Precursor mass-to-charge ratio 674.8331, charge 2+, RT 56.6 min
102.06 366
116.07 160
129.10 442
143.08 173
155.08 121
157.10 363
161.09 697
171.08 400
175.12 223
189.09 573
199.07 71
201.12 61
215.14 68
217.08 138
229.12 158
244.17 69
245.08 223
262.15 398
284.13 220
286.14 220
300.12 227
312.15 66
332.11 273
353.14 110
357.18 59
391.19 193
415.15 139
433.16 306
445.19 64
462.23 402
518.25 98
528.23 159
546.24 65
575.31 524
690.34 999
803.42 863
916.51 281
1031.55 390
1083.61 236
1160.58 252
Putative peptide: TSEDLLDLAESR (firm)
Elemental formula: C55H93N15O24; Matched intensity: 79%; Backbone bonds with an ion: 10 of 11; Protein's organism: Escherichia coli; Observed mass: 1347.652 Da
Explained peaks:
102.06	imm E
161.09	a2
171.08	b2-H2O
175.12	y1
189.09	b2
199.07	int SE-H2O
201.12	int DL-CO
217.08	int SE
229.12	int DL
245.08	int ED
262.15	y2
300.12	b3-H2O
332.11	int SED
391.19	y3
415.15	b4-H2O
433.16	b4
445.19	int SEDL
462.23	y4
518.25	a5
528.23	b5-H2O
546.24	b5
575.31	y5
690.34	y6
803.42	y7
916.51	y8
1031.55	y9
1160.58	y10

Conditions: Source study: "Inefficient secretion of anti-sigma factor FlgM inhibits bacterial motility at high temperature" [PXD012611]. Sample organism: Escherichia coli. Recorded for this sample: run type: fraction series; material: cells; pool: peptides of all growth temperatures (37°C and 42°C); extract: high pH reversed-phase peptide fraction. Protease for the digest: trypsin. MS/MS acquired on Q Exactive.